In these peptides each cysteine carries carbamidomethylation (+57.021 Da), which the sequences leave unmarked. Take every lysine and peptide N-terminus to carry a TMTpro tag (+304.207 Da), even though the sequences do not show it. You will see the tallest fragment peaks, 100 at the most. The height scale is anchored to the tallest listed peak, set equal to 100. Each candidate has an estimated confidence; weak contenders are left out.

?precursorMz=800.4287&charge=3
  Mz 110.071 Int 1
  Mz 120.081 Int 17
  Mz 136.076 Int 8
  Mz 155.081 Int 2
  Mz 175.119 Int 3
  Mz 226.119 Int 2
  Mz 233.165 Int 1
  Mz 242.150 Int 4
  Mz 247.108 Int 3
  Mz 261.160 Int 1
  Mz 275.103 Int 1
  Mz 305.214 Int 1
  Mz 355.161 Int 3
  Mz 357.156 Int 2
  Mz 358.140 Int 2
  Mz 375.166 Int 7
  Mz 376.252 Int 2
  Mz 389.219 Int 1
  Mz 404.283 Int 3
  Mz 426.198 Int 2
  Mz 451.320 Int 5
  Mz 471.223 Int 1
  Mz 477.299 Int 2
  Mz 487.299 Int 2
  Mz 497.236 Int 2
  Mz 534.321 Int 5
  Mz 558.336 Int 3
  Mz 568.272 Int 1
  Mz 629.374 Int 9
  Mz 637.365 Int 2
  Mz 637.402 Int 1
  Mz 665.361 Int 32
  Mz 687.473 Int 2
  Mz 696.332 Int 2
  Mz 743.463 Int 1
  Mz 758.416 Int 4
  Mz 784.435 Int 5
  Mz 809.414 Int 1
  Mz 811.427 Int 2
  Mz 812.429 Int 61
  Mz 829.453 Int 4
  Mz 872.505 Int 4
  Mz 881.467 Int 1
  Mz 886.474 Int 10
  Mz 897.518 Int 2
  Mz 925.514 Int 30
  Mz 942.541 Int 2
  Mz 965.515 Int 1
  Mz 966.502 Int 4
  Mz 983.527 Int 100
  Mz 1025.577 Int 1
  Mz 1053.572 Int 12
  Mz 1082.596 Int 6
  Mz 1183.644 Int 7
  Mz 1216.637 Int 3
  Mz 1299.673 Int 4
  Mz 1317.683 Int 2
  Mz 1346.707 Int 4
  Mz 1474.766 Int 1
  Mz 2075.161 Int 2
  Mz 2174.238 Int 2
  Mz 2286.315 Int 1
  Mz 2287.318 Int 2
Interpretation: ATGMFLQYTVPGAEAAAQLR
Confidence: confident
Mods: only the fixed ones; Share of listed intensity explained: 88%; Cleavages seen: 17 of 19; Source protein: Zinc finger FYVE domain-containing protein 21 (Zfyve21, D3ZVP7); Organism: Rattus norvegicus
Explained peaks: 175.119 is y1, 487.299 is y4, 558.336 is y5, 629.374 is y6, 758.416 is y7, 829.453 is y8, 886.474 is y9, 983.527 is y10, 1082.596 is y11, 1183.644 is y12, 1346.707 is y13, 1474.766 is y14, 376.252 is b1, 477.299 is b2, 534.321 is b3, 665.361 is b4, 812.429 is b5, 925.514 is b6, 1053.572 is b7, 1216.637 is b8, 1317.683 is b9, 965.515 is y10-H2O, 966.502 is y10-NH3, 1299.673 is b9-H2O, 637.365 is a4, 784.435 is a5, 897.518 is a6, 1025.577 is a7, 155.081 is PG internal, 226.119 is PGA internal, 233.165 is FL-CO internal, 242.150 is LQ internal, 261.160 is FL internal, 355.161 is PGAE internal, 389.219 is FLQ internal, 426.198 is PGAEA internal, 497.236 is PGAEAA internal, 120.081 is F immonium, 136.076 is Y immonium, 305.214 is intact tag

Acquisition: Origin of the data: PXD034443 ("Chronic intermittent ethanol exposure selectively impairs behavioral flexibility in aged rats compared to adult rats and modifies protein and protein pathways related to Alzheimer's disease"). Organism of origin: Rattus norvegicus. Recorded for this sample: material: hippocampus; time: aged (70 weeks old at start); tmt mix: ethanol gavage and water gavage rats; fraction: 12. Digest: trypsin. The spectra were recorded on Q Exactive HF.